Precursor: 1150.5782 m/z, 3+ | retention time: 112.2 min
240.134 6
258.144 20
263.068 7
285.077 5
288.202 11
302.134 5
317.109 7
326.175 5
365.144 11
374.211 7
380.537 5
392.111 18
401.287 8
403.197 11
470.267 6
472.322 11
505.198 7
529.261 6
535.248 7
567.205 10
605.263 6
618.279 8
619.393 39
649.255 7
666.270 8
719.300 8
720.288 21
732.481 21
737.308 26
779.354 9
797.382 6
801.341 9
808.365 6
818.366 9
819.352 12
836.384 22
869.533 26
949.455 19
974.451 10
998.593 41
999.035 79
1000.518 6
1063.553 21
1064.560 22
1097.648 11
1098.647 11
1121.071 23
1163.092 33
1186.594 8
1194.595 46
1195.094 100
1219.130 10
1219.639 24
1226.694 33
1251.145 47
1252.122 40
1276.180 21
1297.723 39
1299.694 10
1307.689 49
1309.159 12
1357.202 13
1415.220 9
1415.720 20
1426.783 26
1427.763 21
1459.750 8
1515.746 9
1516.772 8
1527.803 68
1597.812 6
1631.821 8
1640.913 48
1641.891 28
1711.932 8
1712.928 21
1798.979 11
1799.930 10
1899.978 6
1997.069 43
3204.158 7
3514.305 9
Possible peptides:
1) AVSYNSDVLIM[Oxidation]DEPTSAITEAEVEHLFAIIR (99%)
PTMs: oxidation on M11; Precursor mass error: +1.6 ppm; Cleavages seen: 24 of 30; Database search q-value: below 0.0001; Protein match: Ribose/galactose/methyl galactoside import ATP-binding protein (Pden_1683, A1B2N6); Observed mass: 3448.713 Da
Matched peaks: 1195.094 -> y21²⁺+i, 999.035 -> y18²⁺, 1527.803 -> y13, 1307.689 -> y23²⁺, 1640.913 -> y14, 1251.145 -> y22²⁺, 1194.595 -> y21²⁺, 1997.069 -> y18, 998.593 -> y8, 619.393 -> y5, 1297.723 -> y11, 1226.694 -> y10, 737.308 -> b7, 869.533 -> y7, 1426.783 -> y12, 1219.639 -> y22-CH4SO²⁺+i, 1121.071 -> y20²⁺, 836.384 -> b8, 720.288 -> b7-NH3, 732.481 -> y6, 1063.553 -> y19²⁺, 258.144 -> b3, 949.455 -> b9, 392.111 -> int. M[Oxidation]DE, 1357.202 -> y24²⁺, 819.352 -> b8-NH3, 403.197 -> b4-H2O, 288.202 -> y2, 472.322 -> y4, 1098.647 -> y9+i, 1097.648 -> y9, 1798.979 -> y16, 365.144 -> int. SYN, 1219.130 -> y22-CH4SO²⁺, 818.366 -> b8-H2O, 1631.821 -> y29-NH3²⁺, 1711.932 -> y15, 719.300 -> b7-H2O, 401.287 -> y3, 374.211 -> int. LIM[Oxidation], 263.068 -> int. M[Oxidation]D, 317.109 -> int. NSD, 505.198 -> int. IM[Oxidation]DE, 535.248 -> b5, 240.134 -> b3-H2O, 605.263 -> b6-NH3, 302.134 -> int. SDV

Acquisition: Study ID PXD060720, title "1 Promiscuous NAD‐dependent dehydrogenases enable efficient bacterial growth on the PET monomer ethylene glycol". Sample species: Paracoccus denitrificans SD1. Conditions of this sample: material: cells. Proteins were proteolysed with trypsin. Recorded with HCD fragmentation (instrument: Orbitrap Exploris 480).